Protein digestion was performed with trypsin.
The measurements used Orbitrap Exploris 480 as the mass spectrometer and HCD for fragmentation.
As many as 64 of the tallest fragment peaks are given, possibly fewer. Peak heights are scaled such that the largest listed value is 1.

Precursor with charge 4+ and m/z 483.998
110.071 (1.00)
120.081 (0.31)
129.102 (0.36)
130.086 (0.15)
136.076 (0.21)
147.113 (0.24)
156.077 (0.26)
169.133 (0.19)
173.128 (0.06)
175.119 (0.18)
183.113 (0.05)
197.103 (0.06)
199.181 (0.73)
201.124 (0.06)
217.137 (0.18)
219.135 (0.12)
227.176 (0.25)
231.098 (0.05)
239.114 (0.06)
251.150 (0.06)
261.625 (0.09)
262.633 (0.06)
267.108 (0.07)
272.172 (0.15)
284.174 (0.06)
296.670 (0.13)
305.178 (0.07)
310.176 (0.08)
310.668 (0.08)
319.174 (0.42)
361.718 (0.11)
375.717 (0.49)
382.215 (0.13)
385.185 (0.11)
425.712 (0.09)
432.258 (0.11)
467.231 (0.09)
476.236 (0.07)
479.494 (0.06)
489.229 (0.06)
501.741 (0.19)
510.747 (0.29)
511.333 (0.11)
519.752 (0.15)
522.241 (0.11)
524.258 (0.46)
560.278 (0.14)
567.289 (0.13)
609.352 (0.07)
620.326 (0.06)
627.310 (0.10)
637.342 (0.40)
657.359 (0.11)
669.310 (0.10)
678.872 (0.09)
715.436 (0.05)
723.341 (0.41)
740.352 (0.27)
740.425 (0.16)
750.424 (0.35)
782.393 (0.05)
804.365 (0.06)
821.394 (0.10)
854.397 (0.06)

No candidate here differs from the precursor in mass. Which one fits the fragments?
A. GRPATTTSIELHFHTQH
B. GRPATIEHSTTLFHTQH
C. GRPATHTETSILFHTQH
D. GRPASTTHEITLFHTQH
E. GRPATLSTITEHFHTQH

C. b and y ions with a match: 6 for A, 7 for B, 12 for C, 7 for D and 6 for E.

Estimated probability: 99%
Peak assignments: 156.077 y_1 +H; 385.185 y_3 +TQ; 522.241 y_4 +H; 261.625 y_4++; 669.310 y_5 +F; 782.393 y_6 +L; 382.215 b_4; 620.326 b_6 +TH; 310.668 b_6++; 425.712 b_8++ +TE; 476.236 b_9++ +T; 519.752 b_10++ +S; 267.108 y_2-NH3; 197.103 b_2-NH3; 467.231 b_9-H2O++; 510.747 b_10-H2O++; 567.289 b_11-H2O++; 479.494 parent-H2O++++; 110.071 immonium H; 120.081 immonium F